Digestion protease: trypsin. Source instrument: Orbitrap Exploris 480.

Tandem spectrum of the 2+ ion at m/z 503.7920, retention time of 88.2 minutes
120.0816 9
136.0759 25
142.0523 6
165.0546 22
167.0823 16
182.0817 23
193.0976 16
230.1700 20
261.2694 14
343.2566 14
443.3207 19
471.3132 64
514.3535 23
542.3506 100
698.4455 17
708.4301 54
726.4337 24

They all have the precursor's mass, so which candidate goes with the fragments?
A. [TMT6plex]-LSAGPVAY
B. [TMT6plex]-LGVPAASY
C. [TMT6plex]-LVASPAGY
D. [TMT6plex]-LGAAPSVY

[TMT6plex]-LGAAPSVY, listed as D.

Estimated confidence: 99%
Fragment ions:
y1: 182.0817
b1: 343.2566
b3: 471.3132
b4: 542.3506
b6: 726.4337
b6-H2O: 708.4301
a3: 443.3207
a4: 514.3535
a6: 698.4455
imm(Y): 136.0759
tag ion: 230.1700